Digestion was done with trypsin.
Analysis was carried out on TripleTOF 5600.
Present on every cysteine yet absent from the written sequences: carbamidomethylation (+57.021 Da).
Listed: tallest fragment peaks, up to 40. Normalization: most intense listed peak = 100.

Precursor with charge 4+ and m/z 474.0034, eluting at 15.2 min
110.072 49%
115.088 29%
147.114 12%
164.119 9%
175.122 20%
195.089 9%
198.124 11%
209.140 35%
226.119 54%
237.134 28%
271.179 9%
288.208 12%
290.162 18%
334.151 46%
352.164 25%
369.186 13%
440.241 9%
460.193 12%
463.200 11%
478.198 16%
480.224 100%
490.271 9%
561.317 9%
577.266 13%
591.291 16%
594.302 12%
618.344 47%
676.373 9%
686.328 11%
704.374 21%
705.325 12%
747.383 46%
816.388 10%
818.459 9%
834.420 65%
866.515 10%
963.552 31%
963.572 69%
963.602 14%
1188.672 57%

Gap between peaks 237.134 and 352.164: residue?
Taking the difference yields 115.030, in agreement with aspartate (D), residue mass 115.027.

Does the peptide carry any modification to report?
No, there is none to report.

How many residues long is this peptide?
The peptide has 17 residues.

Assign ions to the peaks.
y(1) +K at 147.114 | y(8) at 866.515 | y(9) +P at 963.572 | y(11) +PQ at 1188.672 | b(2) +HV at 237.134 | b(3) +D at 352.164 | b(4) +Q at 480.224 | b(5) +P at 577.266 | b(6) +Q at 705.325 | b(3)-H2O at 334.151 | b(4)-NH3 at 463.200 | a(2) at 209.140 | GH internal at 195.089 | QP-CO internal at 198.124 | QP internal at 226.119 | PGHGEL internal at 591.291 | Imm-H at 110.072

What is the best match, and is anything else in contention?
#1 HVDQPQPQPGHGELLIK (99%)